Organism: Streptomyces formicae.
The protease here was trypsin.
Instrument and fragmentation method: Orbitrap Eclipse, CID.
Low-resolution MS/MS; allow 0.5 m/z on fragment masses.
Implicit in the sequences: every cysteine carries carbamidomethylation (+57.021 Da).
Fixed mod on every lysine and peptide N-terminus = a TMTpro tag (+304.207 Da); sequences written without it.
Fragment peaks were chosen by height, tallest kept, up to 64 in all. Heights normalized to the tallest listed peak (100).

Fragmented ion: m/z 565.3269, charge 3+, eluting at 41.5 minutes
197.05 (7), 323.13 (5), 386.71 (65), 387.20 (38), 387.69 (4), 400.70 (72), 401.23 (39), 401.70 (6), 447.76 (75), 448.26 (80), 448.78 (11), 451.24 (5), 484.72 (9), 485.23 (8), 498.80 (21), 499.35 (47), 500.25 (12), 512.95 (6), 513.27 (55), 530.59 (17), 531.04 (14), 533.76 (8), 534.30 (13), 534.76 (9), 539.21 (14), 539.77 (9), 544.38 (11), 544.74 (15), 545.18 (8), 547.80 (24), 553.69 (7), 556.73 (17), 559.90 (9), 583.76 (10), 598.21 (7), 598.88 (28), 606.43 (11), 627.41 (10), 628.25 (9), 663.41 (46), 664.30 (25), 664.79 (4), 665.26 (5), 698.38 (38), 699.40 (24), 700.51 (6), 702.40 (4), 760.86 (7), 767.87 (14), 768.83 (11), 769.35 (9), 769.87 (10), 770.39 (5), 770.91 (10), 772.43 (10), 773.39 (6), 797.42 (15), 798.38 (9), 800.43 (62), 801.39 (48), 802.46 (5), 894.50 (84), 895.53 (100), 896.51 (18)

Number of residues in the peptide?
A total of 13 residues.

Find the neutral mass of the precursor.
Using (m/z − 1.00728) × 3, the mass is 1692.959 Da.

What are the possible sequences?
TVTGHPVAQPQVR, probability 0.99

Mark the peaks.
{"b5 2+": 400.70, "y8 2+": 448.26, "b7 2+": 498.80, "y4": 499.35, "y4 13C": 500.25, "b8 2+": 534.30, "y10 2+": 544.74, "b9 2+": 598.21, "b3": 606.43, "y5": 627.41, "b4": 663.41, "b4 13C": 664.30, "y6": 698.38, "a5": 772.43, "y7": 797.42, "y7 13C": 798.38, "b5": 800.43, "y8": 894.50}